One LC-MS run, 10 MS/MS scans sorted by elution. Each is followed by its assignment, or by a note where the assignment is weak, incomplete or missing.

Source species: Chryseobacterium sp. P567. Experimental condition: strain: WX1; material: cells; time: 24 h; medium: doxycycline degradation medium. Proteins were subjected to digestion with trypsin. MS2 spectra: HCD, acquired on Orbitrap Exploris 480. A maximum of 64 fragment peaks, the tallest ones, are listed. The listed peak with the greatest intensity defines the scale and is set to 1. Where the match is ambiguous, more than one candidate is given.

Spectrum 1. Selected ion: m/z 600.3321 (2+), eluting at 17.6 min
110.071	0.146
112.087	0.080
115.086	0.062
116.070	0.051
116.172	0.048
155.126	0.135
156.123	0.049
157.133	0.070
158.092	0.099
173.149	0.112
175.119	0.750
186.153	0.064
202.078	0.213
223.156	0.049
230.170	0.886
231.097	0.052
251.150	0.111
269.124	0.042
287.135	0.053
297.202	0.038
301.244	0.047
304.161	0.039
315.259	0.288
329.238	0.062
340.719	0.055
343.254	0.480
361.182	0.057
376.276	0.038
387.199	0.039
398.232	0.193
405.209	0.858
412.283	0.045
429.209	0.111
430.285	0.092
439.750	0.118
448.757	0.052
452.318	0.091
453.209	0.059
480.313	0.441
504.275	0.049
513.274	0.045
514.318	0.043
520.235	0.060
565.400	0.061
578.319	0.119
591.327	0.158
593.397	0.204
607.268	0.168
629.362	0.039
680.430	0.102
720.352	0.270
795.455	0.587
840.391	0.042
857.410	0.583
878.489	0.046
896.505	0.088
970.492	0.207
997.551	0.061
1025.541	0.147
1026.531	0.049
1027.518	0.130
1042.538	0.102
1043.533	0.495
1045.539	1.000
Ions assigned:
- 175.119: y1
- 304.161: y2
- 607.268: y5
- 720.352: y6
- 857.410: y7
- 429.209: y7^2
- 343.254: b1
- 480.313: b2
- 593.397: b3
- 896.505: b6
- 448.757: b6^2
- 1025.541: b7
- 513.274: b7^2
- 158.092: y1-17
- 287.135: y2-17
- 840.391: y7-17
- 878.489: b6-18
- 439.750: b6-18^2
- 504.275: b7-18^2
- 315.259: a1
- 452.318: a2
- 565.400: a3
- 997.551: a7
- 591.327: parent-18^2
- 223.156: int. HL-28
- 251.150: int. HL
- 110.071: H immonium
- 112.087: R-17 immonium
- 230.170: whole tag
Shortlist: {"(+229.16)-LHLESSER": "50%", "(+229.16)-LHLSESER": "5%"}
These differ by one swap of neighbours.

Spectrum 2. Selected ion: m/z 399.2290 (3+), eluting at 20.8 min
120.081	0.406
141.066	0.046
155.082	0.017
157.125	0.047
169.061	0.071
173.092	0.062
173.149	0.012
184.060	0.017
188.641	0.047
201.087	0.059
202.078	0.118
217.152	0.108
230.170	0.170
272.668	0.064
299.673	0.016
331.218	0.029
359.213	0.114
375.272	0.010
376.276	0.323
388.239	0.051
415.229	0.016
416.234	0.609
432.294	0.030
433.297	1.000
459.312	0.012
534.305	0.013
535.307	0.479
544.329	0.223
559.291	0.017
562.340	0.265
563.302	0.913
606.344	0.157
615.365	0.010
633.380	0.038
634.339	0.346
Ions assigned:
- 376.276: y1
- 188.641: y1^2
- 433.297: y2
- 217.152: y2^2
- 562.340: y3
- 633.380: y4
- 359.213: b1
- 416.234: b2
- 563.302: b3
- 634.339: b4
- 544.329: y3-18
- 272.668: y3-18^2
- 615.365: y4-18
- 331.218: a1
- 388.239: a2
- 535.307: a3
- 606.344: a4
- 173.092: int. AE-28
- 201.087: int. AE
- 120.081: F immonium
- 230.170: whole tag
Shortlist: {"(+229.16)-EGFAEGK(+229.16)": "90%"}

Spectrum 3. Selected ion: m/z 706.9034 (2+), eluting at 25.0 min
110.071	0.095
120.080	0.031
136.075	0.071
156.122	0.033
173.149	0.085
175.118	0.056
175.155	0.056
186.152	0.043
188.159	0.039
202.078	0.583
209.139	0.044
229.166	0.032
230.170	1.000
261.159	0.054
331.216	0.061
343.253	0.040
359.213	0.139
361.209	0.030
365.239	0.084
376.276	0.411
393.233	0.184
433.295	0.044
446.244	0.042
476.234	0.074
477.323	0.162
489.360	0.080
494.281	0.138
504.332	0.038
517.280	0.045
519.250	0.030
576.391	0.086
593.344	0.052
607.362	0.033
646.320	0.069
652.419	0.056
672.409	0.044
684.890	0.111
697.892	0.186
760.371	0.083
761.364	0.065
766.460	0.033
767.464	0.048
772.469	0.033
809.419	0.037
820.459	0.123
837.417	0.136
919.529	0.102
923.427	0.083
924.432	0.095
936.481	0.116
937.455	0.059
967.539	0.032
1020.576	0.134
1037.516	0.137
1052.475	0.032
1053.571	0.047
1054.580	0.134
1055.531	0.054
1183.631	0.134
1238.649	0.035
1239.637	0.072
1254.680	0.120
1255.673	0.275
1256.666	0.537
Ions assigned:
- 376.276: y1
- 477.323: y2
- 576.391: y3
- 820.459: y5
- 919.529: y6
- 1020.576: y7
- 393.233: b1
- 494.281: b2
- 593.344: b3
- 837.417: b5
- 936.481: b6
- 365.239: a1
- 809.419: a5
- 697.892: parent-18^2
- 136.075: Y immonium
- 230.170: whole tag
Shortlist: {"(+229.16)-YTVDEVTK(+229.16)": "80%"}

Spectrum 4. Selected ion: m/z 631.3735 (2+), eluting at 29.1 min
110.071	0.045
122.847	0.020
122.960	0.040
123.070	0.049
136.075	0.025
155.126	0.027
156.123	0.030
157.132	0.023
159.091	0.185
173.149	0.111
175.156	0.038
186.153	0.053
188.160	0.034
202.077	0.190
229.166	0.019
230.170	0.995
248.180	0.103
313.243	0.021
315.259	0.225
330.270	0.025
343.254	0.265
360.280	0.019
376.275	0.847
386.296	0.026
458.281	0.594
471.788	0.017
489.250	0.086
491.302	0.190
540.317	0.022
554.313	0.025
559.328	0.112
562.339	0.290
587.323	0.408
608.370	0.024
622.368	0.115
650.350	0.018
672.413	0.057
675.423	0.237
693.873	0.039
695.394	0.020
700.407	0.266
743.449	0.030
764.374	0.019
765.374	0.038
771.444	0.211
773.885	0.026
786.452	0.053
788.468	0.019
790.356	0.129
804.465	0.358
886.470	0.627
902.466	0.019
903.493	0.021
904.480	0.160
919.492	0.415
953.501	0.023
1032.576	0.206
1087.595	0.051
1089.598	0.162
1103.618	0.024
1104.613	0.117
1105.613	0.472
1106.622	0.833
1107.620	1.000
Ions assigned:
- 376.275: y1
- 491.302: y2
- 562.339: y3
- 675.423: y4
- 804.465: y5
- 919.492: y6
- 343.254: b1
- 458.281: b2
- 587.323: b3
- 700.407: b4
- 771.444: b5
- 886.470: b6
- 786.452: y5-18
- 902.466: y6-17
- 315.259: a1
- 559.328: a3
- 672.413: a4
- 743.449: a5
- 622.368: parent-18^2
- 230.170: whole tag
Shortlist: {"(+229.16)-IDELADK(+229.16)": "95%"}

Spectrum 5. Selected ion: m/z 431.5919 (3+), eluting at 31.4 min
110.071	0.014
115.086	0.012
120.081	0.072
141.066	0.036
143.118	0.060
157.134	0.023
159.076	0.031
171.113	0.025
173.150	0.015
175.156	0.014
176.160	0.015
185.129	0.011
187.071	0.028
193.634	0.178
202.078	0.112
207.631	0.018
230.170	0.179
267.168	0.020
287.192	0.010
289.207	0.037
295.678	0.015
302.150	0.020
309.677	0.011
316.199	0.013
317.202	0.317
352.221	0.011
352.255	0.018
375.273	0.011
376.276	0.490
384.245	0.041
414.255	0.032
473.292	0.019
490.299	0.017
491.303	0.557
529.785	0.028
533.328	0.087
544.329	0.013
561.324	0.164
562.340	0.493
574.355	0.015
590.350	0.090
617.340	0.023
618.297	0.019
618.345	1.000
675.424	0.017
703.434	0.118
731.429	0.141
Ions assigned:
- 376.276: y1
- 491.303: y2
- 562.340: y3
- 675.424: y4
- 317.202: b1
- 414.255: b2
- 561.324: b3
- 618.345: b4
- 731.429: b5
- 473.292: y2-18
- 544.329: y3-18
- 289.207: a1
- 533.328: a3
- 590.350: a4
- 703.434: a5
- 143.118: int. GL-28
- 157.134: int. LA-28
- 159.076: int. AD-28
- 171.113: int. GL
- 185.129: int. LA
- 187.071: int. AD
- 302.150: int. PFG
- 120.081: F immonium
- 230.170: whole tag
Shortlist: {"(+229.16)-SPFGLADK(+229.16)": "98%"}

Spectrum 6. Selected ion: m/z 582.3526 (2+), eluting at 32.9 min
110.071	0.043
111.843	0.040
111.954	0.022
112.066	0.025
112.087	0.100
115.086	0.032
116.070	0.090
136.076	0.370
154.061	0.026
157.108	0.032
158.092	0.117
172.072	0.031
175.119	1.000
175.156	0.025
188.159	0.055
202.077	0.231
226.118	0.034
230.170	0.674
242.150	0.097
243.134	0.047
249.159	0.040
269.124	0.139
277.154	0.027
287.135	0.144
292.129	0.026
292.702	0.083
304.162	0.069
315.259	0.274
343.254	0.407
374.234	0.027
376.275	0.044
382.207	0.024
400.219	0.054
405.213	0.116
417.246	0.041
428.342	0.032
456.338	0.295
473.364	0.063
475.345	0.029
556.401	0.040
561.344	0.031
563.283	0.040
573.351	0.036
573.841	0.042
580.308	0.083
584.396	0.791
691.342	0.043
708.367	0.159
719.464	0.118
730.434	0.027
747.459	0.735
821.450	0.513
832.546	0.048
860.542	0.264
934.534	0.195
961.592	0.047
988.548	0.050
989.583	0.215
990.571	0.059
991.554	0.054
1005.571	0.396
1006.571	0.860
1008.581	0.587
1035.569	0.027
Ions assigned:
- 175.119: y1
- 304.162: y2
- 417.246: y3
- 580.308: y4
- 708.367: y5
- 821.450: y6
- 343.254: b1
- 456.338: b2
- 584.396: b3
- 747.459: b4
- 860.542: b5
- 989.583: b6
- 157.108: y1-18
- 158.092: y1-17
- 287.135: y2-17
- 400.219: y3-17
- 563.283: y4-17
- 691.342: y5-17
- 730.434: b4-17
- 315.259: a1
- 428.342: a2
- 556.401: a3
- 719.464: a4
- 832.546: a5
- 961.592: a6
- 573.351: parent-18^2
- 573.841: parent-17^2
- 242.150: int. IQ
- 243.134: int. IE
- 249.159: int. YI-28
- 277.154: int. YI
- 292.129: int. QY
- 405.213: int. IQY
- 112.087: R-17 immonium
- 136.076: Y immonium
- 230.170: whole tag
Shortlist: {"(+229.16)-IIQYIER": "95%"}

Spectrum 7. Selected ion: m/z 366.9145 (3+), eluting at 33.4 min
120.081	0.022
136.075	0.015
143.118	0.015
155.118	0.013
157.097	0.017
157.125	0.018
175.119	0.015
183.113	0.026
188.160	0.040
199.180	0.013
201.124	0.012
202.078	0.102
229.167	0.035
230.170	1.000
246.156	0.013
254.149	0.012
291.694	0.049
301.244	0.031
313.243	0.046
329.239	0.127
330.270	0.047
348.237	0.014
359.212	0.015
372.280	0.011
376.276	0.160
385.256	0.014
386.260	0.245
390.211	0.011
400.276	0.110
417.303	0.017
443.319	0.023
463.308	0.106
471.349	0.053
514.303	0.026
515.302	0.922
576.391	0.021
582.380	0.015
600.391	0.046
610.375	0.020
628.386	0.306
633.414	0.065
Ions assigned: none made
Shortlist: unknown

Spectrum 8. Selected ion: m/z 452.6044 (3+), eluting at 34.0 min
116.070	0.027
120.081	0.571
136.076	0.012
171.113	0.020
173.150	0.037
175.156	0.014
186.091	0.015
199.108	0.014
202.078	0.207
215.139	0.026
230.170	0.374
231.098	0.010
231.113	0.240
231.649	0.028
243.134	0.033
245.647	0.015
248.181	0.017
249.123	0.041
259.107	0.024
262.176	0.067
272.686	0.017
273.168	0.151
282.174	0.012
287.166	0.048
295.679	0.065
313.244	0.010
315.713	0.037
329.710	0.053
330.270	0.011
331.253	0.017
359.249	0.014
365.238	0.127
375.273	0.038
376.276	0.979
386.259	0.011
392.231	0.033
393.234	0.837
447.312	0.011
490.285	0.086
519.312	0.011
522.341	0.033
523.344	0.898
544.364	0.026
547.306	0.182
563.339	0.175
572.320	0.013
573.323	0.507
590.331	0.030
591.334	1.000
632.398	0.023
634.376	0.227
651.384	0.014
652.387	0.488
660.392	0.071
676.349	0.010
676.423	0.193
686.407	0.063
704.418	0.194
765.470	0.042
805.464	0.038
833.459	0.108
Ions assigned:
- 376.276: y1
- 523.344: y2
- 262.176: y2^2
- 652.387: y3
- 765.470: y4
- 393.234: b1
- 490.285: b2
- 591.334: b3
- 704.418: b4
- 833.459: b5
- 359.249: y1-17
- 634.376: y3-18
- 573.323: b3-18
- 686.407: b4-18
- 365.238: a1
- 563.339: a3
- 676.423: a4
- 805.464: a5
- 171.113: int. PT-28
- 199.108: int. PT
- 215.139: int. TI
- 243.134: int. IE
- 120.081: F immonium
- 136.076: Y immonium
- 230.170: whole tag
Shortlist: {"(+229.16)-YPTIEFK(+229.16)": "95%"}

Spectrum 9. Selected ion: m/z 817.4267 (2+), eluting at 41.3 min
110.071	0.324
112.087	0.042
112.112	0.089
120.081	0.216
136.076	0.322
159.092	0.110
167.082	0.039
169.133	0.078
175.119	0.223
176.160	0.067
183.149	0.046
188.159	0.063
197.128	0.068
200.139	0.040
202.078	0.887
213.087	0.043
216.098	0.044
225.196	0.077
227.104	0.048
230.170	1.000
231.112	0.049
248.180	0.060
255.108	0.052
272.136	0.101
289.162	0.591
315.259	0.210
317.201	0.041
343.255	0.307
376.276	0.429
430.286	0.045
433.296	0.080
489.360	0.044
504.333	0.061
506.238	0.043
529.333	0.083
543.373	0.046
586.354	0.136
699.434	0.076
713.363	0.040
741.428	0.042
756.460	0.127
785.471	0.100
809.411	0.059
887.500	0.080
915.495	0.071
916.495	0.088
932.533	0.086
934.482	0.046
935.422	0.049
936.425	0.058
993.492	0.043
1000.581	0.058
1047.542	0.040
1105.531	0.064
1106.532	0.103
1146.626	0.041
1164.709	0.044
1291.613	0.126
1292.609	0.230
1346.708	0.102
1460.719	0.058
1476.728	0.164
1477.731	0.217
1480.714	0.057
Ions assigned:
- 175.119: y1
- 289.162: y2
- 935.422: y8
- 1105.531: y10
- 1291.613: y11
- 343.255: b1
- 529.333: b2
- 586.354: b3
- 699.434: b4
- 756.460: b5
- 887.500: b6
- 1000.581: b7
- 272.136: y2-17
- 315.259: a1
- 112.087: R-17 immonium
- 159.092: W immonium
- 230.170: whole tag
- 936.425: y8 iso1
Shortlist: {"(+229.16)-IWGIGMLETDNR": "90%"}

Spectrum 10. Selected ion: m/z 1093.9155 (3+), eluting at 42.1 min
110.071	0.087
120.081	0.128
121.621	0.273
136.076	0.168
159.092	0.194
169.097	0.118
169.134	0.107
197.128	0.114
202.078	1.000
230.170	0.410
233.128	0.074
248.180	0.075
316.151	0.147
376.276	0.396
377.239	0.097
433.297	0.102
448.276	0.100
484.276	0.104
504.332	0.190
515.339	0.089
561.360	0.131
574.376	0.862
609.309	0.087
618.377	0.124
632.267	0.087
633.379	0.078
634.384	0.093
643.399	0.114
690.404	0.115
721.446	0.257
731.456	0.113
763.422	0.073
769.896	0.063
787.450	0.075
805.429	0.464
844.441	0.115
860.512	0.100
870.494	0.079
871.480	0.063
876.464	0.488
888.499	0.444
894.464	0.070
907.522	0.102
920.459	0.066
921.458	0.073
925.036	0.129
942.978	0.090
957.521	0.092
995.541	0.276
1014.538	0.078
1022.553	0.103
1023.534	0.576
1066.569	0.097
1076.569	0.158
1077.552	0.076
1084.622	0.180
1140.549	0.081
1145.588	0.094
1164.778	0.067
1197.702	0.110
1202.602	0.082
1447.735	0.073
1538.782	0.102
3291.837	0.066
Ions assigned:
- 376.276: y1
- 574.376: y3
- 721.446: y4
- 907.522: y5
- 1022.553: y6
- 1538.782: y11
- 769.896: y11^2
- 515.339: b3
- 643.399: b4
- 787.450: b6
- 888.499: b7
- 1084.622: b9
- 1197.702: b10
- 870.494: b7-18
- 871.480: b7-17
- 632.267: int. PYGAQD
- 120.081: F immonium
- 136.076: Y immonium
- 159.092: W immonium
- 230.170: whole tag
Shortlist: {"(+229.16)-TALQSGTPVLSTLNEPYGAQDWFPTK(+229.16)": "90%"}